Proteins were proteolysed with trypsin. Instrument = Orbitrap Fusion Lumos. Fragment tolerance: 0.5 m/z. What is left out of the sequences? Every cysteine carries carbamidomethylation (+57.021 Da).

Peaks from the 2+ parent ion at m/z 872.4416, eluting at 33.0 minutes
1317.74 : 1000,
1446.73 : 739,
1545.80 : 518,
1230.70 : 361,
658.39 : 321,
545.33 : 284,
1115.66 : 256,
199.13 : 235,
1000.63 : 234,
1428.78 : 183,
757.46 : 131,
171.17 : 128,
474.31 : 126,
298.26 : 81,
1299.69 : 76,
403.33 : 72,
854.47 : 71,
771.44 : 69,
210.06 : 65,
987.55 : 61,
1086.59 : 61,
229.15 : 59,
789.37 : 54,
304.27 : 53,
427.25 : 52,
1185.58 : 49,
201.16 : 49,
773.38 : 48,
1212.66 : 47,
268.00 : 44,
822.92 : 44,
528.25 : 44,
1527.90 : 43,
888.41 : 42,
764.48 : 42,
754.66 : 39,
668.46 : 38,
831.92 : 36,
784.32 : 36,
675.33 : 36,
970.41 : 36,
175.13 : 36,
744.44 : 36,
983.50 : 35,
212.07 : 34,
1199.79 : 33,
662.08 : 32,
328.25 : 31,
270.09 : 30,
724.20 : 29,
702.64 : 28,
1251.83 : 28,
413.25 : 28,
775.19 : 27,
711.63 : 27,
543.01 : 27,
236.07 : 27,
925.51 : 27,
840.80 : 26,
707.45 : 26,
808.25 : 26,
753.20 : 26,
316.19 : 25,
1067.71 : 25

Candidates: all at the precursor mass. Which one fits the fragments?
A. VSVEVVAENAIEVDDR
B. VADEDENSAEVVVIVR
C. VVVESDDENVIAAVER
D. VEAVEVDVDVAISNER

Which one? C, VVVESDDENVIAAVER.

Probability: 0.99
Peak assignments: 1317.74 is y12, 1446.73 is y13, 1545.80 is y14, 1230.70 is y11, 658.39 is y6, 545.33 is y5, 1115.66 is y10, 199.13 is b2, 1000.63 is y9, 1428.78 is y13-H2O, 757.46 is y7, 171.17 is a2, 474.31 is y4, 298.26 is b3, 1299.69 is y12-H2O, 403.33 is y3, 854.47 is y8-NH3, 987.55 is b9, 1086.59 is b10, 304.27 is y2, 427.25 is b4, 1212.66 is y11-H2O, 822.92 is y15^2, 528.25 is y5-NH3, 1527.90 is y14-H2O, 970.41 is b9-NH3, 175.13 is y1, 744.44 is b7, 983.50 is y9-NH3, 1199.79 is b11